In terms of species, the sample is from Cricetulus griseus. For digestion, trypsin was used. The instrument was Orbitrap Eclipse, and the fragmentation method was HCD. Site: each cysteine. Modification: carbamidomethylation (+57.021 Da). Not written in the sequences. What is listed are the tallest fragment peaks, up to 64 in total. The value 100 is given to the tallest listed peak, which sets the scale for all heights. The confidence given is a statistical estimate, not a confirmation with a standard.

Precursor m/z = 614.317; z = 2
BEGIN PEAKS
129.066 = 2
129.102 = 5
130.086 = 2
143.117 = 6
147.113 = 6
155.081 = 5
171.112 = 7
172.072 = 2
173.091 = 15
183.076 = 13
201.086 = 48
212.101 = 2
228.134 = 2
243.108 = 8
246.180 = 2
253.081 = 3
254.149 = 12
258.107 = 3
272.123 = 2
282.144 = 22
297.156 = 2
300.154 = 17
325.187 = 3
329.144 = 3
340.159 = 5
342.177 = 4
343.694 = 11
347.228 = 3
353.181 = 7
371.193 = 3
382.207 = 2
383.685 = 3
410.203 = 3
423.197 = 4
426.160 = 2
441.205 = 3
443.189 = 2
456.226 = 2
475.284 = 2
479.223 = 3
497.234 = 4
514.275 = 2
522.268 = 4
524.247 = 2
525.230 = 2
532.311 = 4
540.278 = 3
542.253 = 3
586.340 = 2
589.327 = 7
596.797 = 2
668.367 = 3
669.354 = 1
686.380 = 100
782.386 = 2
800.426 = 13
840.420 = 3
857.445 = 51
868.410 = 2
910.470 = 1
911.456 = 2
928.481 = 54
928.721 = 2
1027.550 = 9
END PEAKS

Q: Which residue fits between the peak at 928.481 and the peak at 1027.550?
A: Difference 99.069, in line with valine (V) (residue mass 99.068).

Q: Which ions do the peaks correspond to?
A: y(1) +K (147.11), y(2) +V (246.18), y(3) +T (347.23), y(4) +Q (475.28), y(5) +G (532.31), y(6) +G (589.33), y(7) +P (686.38), y(7)²⁺ (343.69), y(8) +N (800.43), y(9) +G (857.45), y(10) +A (928.48), y(11) +V (1027.55), y(11)²⁺ (514.28), b(2) +EA (201.09), b(3) +V (300.15), b(4) +A (371.19), b(6) +GN (542.25), y(1)-H2O (129.10), y(1)-NH3 (130.09), y(7)-H2O (668.37), y(7)-NH3 (669.35), y(9)-NH3 (840.42), y(10)-H2O (910.47), y(10)-NH3 (911.46), y(10)-NH3²⁺ (456.23), b(2)-H2O (183.08), b(3)-H2O (282.14), b(4)-H2O (353.18), b(5)-H2O (410.20), b(6)-H2O (524.25), b(6)-NH3 (525.23), a(2) (173.09), internal AG (129.07), internal AV-CO (143.12), internal PG (155.08), internal AV (171.11), internal GN (172.07), internal NP (212.10), internal VAG (228.13), internal AGN (243.11), internal AGNP (340.16), internal VAGN (342.18), internal PGGQT (441.21), internal PGGQTV (540.28)

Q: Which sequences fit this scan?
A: EAVAGNPGGQTVK [99%]

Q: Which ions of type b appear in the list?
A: b2, b3, b4 and b6.

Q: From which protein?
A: Multifunctional protein CAD (Cad, A0A9J7GDP4), residues 359 to 371 (other genes whose proteins hold it: 1).

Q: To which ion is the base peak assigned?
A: Ion: y(7). m/z: 686.380. Corresponds to the last 7 residues (PGGQTVK), charge 1+.